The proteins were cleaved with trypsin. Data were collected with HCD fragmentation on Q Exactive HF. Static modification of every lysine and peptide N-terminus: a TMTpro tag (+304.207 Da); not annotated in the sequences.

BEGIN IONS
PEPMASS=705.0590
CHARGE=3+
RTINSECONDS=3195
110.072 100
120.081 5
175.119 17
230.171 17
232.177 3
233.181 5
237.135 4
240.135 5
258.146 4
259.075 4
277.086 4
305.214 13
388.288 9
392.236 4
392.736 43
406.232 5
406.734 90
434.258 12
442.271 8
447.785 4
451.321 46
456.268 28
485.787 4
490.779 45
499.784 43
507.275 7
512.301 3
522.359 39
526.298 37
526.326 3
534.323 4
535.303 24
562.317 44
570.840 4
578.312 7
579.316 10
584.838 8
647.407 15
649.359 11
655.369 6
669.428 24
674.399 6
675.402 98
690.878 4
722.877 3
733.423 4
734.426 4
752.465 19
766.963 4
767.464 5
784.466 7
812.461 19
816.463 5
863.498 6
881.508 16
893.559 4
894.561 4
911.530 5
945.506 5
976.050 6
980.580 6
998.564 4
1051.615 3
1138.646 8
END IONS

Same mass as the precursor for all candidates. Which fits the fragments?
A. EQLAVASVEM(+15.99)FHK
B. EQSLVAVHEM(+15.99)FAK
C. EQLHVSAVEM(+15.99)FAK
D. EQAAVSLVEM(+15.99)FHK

Choice C (EQLHVSAVEM(+15.99)FAK). Matched b and y ions stand at 4 for A, 10 for B, 18 for C and 3 for D.

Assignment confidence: 99%
Fragment annotation: imm(H) at 110.07, imm(F) at 120.08, int(HV) at 237.14, int(VSA-H2O) at 240.14, int(VSA) at 258.15, int(EM(+15.99)-H2O) at 259.08, int(EM(+15.99)) at 277.09, cleaved tag at 305.21, b4²⁺ at 406.73, b1 at 434.26, y1 at 451.32, b5²⁺ at 456.27, b6-H2O²⁺ at 490.78, b6²⁺ at 499.78, y2 at 522.36, b7-H2O²⁺ at 526.30, a2 at 534.32, b7²⁺ at 535.30, b2 at 562.32, b8²⁺ at 584.84, a3 at 647.41, b9²⁺ at 649.36, y3 at 669.43, b3 at 675.40, b10²⁺ at 722.88, y4-CH4SO at 752.47, a4 at 784.47, b4 at 812.46, y4 at 816.46, y5-CH4SO at 881.51, b5 at 911.53, y5 at 945.51, y6-CH4SO at 980.58, b6 at 998.56, y7-CH4SO at 1051.62, y8-CH4SO at 1138.65